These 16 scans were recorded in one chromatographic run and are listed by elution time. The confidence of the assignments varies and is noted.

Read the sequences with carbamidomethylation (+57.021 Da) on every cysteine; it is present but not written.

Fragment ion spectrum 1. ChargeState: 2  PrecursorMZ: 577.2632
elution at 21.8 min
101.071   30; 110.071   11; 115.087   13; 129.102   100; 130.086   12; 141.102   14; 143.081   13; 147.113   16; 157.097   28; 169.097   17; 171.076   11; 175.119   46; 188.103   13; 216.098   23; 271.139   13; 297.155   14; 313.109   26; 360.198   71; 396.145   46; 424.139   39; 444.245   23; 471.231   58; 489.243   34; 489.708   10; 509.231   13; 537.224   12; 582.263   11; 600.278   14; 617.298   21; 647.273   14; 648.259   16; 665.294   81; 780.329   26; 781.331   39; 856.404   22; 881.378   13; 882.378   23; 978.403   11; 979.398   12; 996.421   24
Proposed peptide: AAQELQEGQR and an aluminium ion in place of three protons (+23.958 Da), position not fixed by the fragments
Probability: 90%
Observed mass: 1152.512 Da
Ion assignments: {"101.071": "imm Q", "115.087": "a2", "143.081": "b2", "175.119": "y1", "271.139": "b3", "360.198": "y3", "396.145": "a4", "424.139": "b4", "471.231": "y4-H2O", "489.243": "y4", "509.231": "a5", "537.224": "b5", "600.278": "y5-NH3", "617.298": "y5", "647.273": "b6-H2O", "648.259": "b6-NH3", "979.398": "b9"}

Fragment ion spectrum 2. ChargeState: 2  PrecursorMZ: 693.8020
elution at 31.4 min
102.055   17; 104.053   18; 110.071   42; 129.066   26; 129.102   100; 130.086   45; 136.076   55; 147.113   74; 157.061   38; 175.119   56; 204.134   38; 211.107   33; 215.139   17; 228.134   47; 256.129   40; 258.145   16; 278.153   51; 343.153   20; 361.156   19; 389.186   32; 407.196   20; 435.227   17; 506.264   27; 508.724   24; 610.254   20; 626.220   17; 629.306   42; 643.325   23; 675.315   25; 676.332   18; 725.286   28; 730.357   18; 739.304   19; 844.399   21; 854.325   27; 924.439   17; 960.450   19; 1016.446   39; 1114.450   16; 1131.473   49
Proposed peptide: [Formyl]-QVDGDNSHVEMK
Probability: 90%
Observed mass: 1385.589 Da
Ion assignments: {"102.055": "imm E", "104.053": "imm M", "110.071": "imm H", "129.066": "a1", "129.102": "y1-H2O", "130.086": "y1-NH3", "147.113": "y1", "157.061": "b1", "228.134": "a2", "256.129": "b2", "278.153": "y2", "389.186": "y3-H2O", "407.196": "y3", "506.264": "y4", "508.724": "y9++", "643.325": "y5", "730.357": "y6", "844.399": "y7", "1016.446": "y9", "1114.450": "y10-NH3", "1131.473": "y10"}

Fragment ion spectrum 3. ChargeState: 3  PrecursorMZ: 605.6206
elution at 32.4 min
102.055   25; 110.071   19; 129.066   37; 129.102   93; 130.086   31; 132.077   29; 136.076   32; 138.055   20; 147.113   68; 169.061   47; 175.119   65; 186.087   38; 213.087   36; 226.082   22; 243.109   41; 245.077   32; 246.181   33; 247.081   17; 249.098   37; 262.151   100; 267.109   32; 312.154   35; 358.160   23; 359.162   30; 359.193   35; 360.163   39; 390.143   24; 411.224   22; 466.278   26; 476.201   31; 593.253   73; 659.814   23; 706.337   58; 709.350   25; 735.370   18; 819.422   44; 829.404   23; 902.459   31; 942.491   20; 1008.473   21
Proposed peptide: GQPDVVVKEDEEYKR plus an aluminium ion in place of three protons (+23.958 Da), site not determined
Probability: 40%
Observed mass: 1813.840 Da
Ion assignments: {"102.055": "imm E", "136.076": "imm Y", "169.061": "b2-NH3", "175.119": "y1", "186.087": "b2", "466.278": "y3", "659.814": "y10++", "709.350": "y11++"}

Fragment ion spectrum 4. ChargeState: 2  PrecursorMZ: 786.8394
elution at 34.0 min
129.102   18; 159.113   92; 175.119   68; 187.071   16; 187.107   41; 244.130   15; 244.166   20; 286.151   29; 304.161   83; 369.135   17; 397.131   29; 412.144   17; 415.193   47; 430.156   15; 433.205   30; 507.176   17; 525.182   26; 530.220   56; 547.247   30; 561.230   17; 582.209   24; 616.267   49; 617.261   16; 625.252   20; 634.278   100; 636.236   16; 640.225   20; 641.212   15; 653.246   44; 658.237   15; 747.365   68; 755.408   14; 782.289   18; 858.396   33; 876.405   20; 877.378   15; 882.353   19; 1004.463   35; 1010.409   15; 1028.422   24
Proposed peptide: SVTEQGAELSNEER plus an aluminium ion in place of three protons (+23.958 Da), site not determined
Probability: 90%
Observed mass: 1571.664 Da
Ion assignments: {"159.113": "a2", "175.119": "y1", "187.107": "b2", "286.151": "y2-H2O", "304.161": "y2", "415.193": "y3-H2O", "433.205": "y3", "530.220": "y4-NH3", "547.247": "y4", "616.267": "y5-H2O", "634.278": "y5", "747.365": "y6", "858.396": "y7-H2O", "876.405": "y7", "1004.463": "y9"}

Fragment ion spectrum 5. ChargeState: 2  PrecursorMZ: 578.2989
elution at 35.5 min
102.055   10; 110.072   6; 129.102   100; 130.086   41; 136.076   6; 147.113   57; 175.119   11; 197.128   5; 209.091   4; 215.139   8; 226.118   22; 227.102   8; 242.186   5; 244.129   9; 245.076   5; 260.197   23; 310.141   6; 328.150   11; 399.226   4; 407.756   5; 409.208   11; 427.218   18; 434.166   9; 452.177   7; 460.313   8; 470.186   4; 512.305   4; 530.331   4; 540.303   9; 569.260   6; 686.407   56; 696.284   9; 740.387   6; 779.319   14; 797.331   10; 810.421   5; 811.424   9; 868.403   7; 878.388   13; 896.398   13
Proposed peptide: EDD[Dehydrated]KPETVIK
Probability: 80%
Could also be: ED[Dehydrated]DKPETVIK 5%
Observed mass: 1154.583 Da
Ion assignments (best match): {"102.055": "a1", "129.102": "y1-H2O", "130.086": "y1-NH3", "147.113": "y1", "209.091": "int. PE-H2O", "226.118": "int. D[Dehydrated]K", "227.102": "int. PE", "242.186": "y2-H2O", "245.076": "b2", "260.197": "y2", "310.141": "int. PET-H2O", "328.150": "int. PET", "407.756": "y7++", "427.218": "int. PETV", "452.177": "b4-H2O", "460.313": "y4", "470.186": "b4", "540.303": "int. PETVI", "686.407": "y6", "696.284": "b6", "779.319": "b7-H2O", "797.331": "b7", "868.403": "a8", "878.388": "b8-H2O", "896.398": "b8"}

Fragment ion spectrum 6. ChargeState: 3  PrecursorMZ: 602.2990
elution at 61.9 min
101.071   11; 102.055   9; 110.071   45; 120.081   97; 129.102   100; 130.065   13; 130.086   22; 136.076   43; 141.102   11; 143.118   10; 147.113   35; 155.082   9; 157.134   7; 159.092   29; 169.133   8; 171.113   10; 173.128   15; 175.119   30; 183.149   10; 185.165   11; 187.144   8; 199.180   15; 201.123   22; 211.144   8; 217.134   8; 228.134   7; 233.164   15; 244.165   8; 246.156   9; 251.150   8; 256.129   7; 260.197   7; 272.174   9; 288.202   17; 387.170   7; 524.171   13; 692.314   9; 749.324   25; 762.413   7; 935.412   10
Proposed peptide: LKPGTMIEWGNNW[Dioxidation]AR
Probability: 40%
Observed mass: 1803.875 Da
Ion assignments: {"102.055": "imm E", "159.092": "imm W", "175.119": "y1", "246.156": "y2", "692.314": "y5", "935.412": "y7"}

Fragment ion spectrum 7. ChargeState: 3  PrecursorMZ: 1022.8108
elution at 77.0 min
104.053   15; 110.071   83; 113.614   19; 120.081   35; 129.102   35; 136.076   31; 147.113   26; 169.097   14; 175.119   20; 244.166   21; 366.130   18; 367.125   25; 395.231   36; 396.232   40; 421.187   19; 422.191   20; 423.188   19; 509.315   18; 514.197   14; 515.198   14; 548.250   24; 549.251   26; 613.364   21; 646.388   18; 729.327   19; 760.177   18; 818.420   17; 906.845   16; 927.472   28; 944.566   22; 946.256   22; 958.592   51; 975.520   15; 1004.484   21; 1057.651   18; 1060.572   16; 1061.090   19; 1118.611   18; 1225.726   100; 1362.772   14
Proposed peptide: GCMHCDADGLHSLSYHPALNAILAVTSR
Probability: 90%
Observed mass: 3065.411 Da
Ion assignments: {"104.053": "imm M", "110.071": "imm H", "136.076": "imm Y", "175.119": "y1", "613.364": "y12++", "646.388": "y6", "944.566": "y9", "975.520": "y18++", "1057.651": "y10", "1060.572": "y20++", "1225.726": "y12", "1362.772": "y13"}

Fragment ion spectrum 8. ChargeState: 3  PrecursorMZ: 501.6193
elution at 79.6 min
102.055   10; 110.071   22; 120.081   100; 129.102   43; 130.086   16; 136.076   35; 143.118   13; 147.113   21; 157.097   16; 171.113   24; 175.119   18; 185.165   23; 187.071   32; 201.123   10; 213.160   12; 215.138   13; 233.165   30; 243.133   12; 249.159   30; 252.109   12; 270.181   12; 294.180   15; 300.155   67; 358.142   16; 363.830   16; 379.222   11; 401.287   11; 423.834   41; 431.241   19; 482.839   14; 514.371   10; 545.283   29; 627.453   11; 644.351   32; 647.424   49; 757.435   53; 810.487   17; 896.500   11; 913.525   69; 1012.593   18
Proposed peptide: VFVNPSLRVLDSR with an M+1 precursor
Probability: 30%
Could also be: VFVN[Deamidated]PSLRVLDSR 10%
Observed mass: 1501.836 Da (M+1 peak)
Ion assignments (best match): {"120.081": "imm F", "175.119": "y1", "896.500": "b8-NH3", "913.525": "b8", "1012.593": "b9"}

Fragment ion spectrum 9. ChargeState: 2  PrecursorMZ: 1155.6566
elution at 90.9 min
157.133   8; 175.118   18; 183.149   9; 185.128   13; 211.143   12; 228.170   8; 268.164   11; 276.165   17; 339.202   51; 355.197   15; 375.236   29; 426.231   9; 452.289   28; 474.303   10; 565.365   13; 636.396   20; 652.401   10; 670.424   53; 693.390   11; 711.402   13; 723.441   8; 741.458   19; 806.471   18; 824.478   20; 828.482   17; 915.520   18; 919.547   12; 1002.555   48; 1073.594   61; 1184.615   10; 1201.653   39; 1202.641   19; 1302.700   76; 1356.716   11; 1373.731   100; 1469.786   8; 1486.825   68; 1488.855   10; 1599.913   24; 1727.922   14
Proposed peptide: ALTSPLQLLATQASSSAPVVVTR
Probability: 99%
Observed mass: 2309.299 Da
Ion assignments: {"157.133": "a2", "175.118": "y1", "183.149": "int. PL-CO", "185.128": "b2", "211.143": "int. PL", "268.164": "b3-H2O", "276.165": "y2", "339.202": "int. PLQ", "355.197": "b4-H2O", "375.236": "y3", "426.231": "int. SPLQ", "452.289": "int. PLQL", "474.303": "y4", "565.365": "int. PLQLL", "670.424": "y6", "693.390": "b7-H2O", "711.402": "b7", "723.441": "y7-H2O", "741.458": "y7", "806.471": "b8-H2O", "824.478": "b8", "828.482": "y8", "915.520": "y9", "919.547": "b9-H2O", "1002.555": "y10", "1073.594": "y11", "1184.615": "y12-NH3", "1201.653": "y12", "1302.700": "y13", "1356.716": "y14-NH3", "1373.731": "y14", "1469.786": "y15-NH3", "1486.825": "y15", "1599.913": "y16"}

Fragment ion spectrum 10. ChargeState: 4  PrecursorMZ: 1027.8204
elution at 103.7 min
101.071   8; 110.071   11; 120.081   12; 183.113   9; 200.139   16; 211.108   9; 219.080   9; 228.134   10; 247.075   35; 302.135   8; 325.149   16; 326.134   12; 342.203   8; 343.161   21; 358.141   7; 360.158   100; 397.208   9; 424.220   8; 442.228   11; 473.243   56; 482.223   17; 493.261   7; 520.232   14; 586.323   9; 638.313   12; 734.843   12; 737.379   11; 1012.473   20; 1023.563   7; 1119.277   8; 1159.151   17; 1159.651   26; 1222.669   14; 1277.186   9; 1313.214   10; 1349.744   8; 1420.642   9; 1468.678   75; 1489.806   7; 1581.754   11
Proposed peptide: QVDVPTLTGAFGILAAHVPTLQVLRPGLVVVHAEDGTTSK with an M+1 precursor
Probability: 50%
Observed mass: 4107.252 Da (M+1 peak)
Ion assignments: {"101.071": "a1", "110.071": "imm H", "120.081": "imm F", "200.139": "a2", "211.108": "b2-NH3", "228.134": "b2", "325.149": "b3-H2O", "326.134": "b3-NH3", "343.161": "b3", "360.158": "y7-H2O++", "424.220": "b4-H2O", "442.228": "b4", "493.261": "y5", "1159.151": "y22++", "1159.651": "y22++ isotope", "1222.669": "y36+++"}

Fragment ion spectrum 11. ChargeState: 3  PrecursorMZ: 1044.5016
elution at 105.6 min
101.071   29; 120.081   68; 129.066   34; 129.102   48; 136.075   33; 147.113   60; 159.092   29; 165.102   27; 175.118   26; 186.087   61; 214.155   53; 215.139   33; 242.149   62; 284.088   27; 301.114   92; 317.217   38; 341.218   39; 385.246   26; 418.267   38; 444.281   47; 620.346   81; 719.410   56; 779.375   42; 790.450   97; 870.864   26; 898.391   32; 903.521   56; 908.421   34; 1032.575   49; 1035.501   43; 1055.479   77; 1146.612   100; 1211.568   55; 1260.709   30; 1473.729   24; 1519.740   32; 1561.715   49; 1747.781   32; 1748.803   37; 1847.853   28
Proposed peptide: GQDMETEAHQNKLEEMINELAVAMTAVK with an M+1 precursor
Probability: 90%
Observed mass: 3130.483 Da (M+1 peak)
Ion assignments: {"101.071": "imm Q", "129.102": "y1-H2O", "147.113": "y1", "186.087": "b2", "242.149": "int. AVA", "284.088": "b3-NH3", "301.114": "b3", "317.217": "y3", "418.267": "y4", "620.346": "y6", "719.410": "y7", "790.450": "y8", "903.521": "y9", "1032.575": "y10", "1146.612": "y11"}

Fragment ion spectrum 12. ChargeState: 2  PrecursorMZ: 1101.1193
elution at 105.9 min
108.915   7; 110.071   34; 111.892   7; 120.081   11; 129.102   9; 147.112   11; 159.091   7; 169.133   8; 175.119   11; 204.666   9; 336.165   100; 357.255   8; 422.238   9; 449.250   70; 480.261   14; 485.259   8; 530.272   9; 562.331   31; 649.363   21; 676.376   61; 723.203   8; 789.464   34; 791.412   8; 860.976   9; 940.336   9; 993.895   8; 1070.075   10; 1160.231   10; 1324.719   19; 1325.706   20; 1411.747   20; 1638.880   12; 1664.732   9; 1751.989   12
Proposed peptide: none found
Observed mass: 2200.224 Da

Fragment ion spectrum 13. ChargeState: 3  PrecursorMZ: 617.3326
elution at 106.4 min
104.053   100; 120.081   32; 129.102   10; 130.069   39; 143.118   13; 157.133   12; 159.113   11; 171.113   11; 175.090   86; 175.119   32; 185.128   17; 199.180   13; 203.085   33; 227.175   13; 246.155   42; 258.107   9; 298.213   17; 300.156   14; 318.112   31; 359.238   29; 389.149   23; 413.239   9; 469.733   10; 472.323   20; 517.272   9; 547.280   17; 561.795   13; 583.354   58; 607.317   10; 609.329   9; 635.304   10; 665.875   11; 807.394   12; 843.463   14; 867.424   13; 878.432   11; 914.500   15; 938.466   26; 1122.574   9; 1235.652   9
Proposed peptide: MADAIILAIAGGQELLAR + an aluminium ion in place of three protons (+23.958 Da) (site open)
Probability: 90%
Observed mass: 1848.976 Da
Ion assignments: {"104.053": "imm M", "157.133": "int. AI-CO", "175.090": "a2", "175.119": "y1", "185.128": "int. AI", "199.180": "int. II-CO", "203.085": "b2", "227.175": "int. II", "246.155": "y2", "258.107": "int. ADA", "298.213": "int. AII", "300.156": "int. DAI", "318.112": "b3", "359.238": "y3", "389.149": "b4", "413.239": "int. DAII", "469.733": "y9++", "472.323": "y4", "517.272": "y10-H2O++", "561.795": "y11++", "607.317": "y5-H2O", "609.329": "y12-H2O++", "665.875": "y13-H2O++", "867.424": "y8", "938.466": "y9", "1122.574": "y11"}

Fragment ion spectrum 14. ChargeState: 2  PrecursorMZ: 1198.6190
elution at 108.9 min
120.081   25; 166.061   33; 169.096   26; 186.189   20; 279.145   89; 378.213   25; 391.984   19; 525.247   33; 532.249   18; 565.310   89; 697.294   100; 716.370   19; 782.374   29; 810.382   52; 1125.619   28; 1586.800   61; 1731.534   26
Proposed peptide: [Formyl]-HLVM[Oxidation]GDIPAAVNAFQEAASLLGK
Probability: 40%
Observed mass: 2395.223 Da
Ion assignments: {"120.081": "imm F", "166.061": "b1", "169.096": "int. PA", "279.145": "b2", "378.213": "b3", "525.247": "b4", "697.294": "b6", "810.382": "b7"}

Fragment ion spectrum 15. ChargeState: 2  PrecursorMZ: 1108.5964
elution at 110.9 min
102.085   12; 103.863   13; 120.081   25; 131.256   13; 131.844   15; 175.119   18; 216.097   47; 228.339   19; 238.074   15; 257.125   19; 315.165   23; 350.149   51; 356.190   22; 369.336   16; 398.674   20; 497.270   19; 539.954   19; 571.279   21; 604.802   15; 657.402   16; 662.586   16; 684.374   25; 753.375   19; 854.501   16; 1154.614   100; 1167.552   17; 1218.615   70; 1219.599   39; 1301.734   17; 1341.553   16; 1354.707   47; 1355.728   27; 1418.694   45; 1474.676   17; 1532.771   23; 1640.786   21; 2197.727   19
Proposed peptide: SQVQQLISLPMWM[Oxidation]GLQLAR with an M+1 precursor
Probability: 60%
Could also be: SQVQQLISLPM[Oxidation]WMGLQLAR with an M+1 precursor 25%
Observed mass: 2215.178 Da (M+1 peak)
Ion assignments (best match): {"175.119": "y1", "216.097": "b2", "315.165": "b3", "356.190": "int. QVQ", "571.279": "b5", "657.402": "y6", "684.374": "b6", "1154.614": "y10-CH4SO", "1218.615": "y10"}

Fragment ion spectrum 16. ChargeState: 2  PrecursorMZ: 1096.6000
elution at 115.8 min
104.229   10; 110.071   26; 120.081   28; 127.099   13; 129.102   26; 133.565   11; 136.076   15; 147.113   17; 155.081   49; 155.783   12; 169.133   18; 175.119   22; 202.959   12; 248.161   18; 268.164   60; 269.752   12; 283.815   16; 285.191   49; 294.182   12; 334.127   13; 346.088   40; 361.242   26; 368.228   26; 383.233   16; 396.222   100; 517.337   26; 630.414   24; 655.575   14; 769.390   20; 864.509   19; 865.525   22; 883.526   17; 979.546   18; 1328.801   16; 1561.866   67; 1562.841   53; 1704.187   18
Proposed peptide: SFPGLQPVMQELAYIGVLTK with an M+1 precursor
Probability: 85%
Observed mass: 2191.185 Da (M+1 peak)
Ion assignments: {"120.081": "imm F", "129.102": "y1-H2O", "136.076": "imm Y", "147.113": "y1", "248.161": "y2", "268.164": "int. PGL", "361.242": "y3", "396.222": "int. PGLQ", "517.337": "y5", "630.414": "y6", "864.509": "y8", "1561.866": "y14"}

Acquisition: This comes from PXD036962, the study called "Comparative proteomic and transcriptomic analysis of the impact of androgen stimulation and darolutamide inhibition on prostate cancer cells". The sample was taken from Homo sapiens. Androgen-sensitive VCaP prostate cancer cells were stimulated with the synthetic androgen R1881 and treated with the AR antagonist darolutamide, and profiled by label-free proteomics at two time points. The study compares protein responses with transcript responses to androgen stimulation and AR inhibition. The sample: strain: VCaP; material: prostate cancer cell line. Digestion was done with trypsin. Which instrument and fragmentation? Q Exactive Plus and HCD.